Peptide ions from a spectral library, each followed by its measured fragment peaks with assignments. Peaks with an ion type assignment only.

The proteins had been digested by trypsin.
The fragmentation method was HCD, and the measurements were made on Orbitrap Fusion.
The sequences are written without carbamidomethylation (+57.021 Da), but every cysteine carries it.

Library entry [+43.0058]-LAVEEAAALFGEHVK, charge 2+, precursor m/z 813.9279
120.081 | 18.8 <imm F>,
129.102 | 25.8 <a_1>,
130.086 | 8.8 <y_1-NH3>,
143.118 | 6.8 <internal AV-CO>,
147.113 | 13.6 <y_1>,
157.097 | 29.4 <b_1>,
171.113 | 7.5 <internal AV>,
185.129 | 7.7 <internal AL>,
201.123 | 8.8 <internal VE-CO>,
228.134 | 100.0 <b_2>,
229.118 | 14.3 <internal VE>,
237.134 | 5.4 <internal HV>,
241.082 | 6.6 <internal EE-H2O>,
256.165 | 7.7 <internal AAL>,
259.092 | 15.2 <internal EE>,
299.208 | 13.1 <a_3>,
300.155 | 12.5 <internal AVE>,
312.118 | 6.2 <internal EEA-H2O>,
327.203 | 58.2 <b_3>,
330.129 | 17.4 <internal EEA>,
358.161 | 14.3 <internal VEE>,
383.241 | 18.5 <y_3>,
401.167 | 5.4 <internal EEAA>,
429.198 | 14.2 <internal AVEE>,
456.245 | 24.3 <b_4>,
569.304 | 21.3 <y_5>,
585.288 | 24.9 <b_5>,
656.324 | 23.1 <b_6>,
716.371 | 38.2 <y_6>,
727.360 | 21.2 <b_7>,
798.396 | 11.2 <b_8>,
829.459 | 30.6 <y_7>,
900.494 | 43.2 <y_8>,
971.532 | 46.7 <y_9>,
1042.566 | 40.9 <y_10>,
1171.610 | 28.7 <y_11>,
1282.646 | 7.7 <y_12-H2O>,
1300.653 | 42.2 <y_12>
Confidence: probable, 90%